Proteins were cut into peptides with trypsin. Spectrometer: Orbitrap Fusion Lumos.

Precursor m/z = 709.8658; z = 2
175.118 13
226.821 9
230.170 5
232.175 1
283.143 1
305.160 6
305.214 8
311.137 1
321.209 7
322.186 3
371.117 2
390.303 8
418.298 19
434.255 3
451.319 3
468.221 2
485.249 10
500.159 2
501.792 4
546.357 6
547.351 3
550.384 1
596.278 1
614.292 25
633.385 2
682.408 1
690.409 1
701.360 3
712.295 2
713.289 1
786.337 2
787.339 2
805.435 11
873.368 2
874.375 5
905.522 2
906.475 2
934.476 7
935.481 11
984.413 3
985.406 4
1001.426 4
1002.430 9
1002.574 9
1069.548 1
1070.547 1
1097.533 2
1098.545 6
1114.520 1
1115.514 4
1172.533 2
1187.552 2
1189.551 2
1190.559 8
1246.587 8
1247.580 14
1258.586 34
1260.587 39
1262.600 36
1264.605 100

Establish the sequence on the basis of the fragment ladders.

For precursor m/z 709.8658 and charge 2+: neutral mass 1417.717 Da.

Start at 19.018 (water plus a proton) and follow the y series from the C-terminus:
y1 175.118: +156.100 = R
y2 322.186: +147.068 = F
y3 485.249: +163.063 = Y
y4 614.292: +129.043 = E
y6 786.337: +172.045 = maybe D + G; order not shown
y7 873.368: +87.031 = S
y8 1001.426: +128.058 = Q
MH+ exceeds the last y ion by 417.30, corresponding to L/I with the terminal +304.21

b series, read from the N-terminus, starting from a proton (1.007):
b1 418.298: +417.291 = L/I with the terminal +304.21
b2 546.357: +128.059 = Q
b3 633.385: +87.028 = S
b4 690.409: +57.024 = G
b5 805.435: +115.026 = D
b6 934.476: +129.041 = E
b7 1097.533: +163.057 = Y
Delta (MH+ - H2O - last b): 303.18 = maybe F + R; order not shown

Sequence matched: [TMTpro]-LQSGDEYFR (theoretical mass 1417.716 Da). Telling L from I takes more than these masses.

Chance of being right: 99%
Peaks accounted for:
175.118  y1
322.186  y2
485.249  y3
614.292  y4
786.337  y6
873.368  y7
1001.426  y8
418.298  b1
546.357  b2
633.385  b3
690.409  b4
805.435  b5
934.476  b6
1097.533  b7
305.160  y2-NH3
468.221  y3-NH3
596.278  y4-H2O
712.295  y5-NH3
984.413  y8-NH3
390.303  a1
1069.548  a7
305.214  tag ion
1070.547  a7 iso1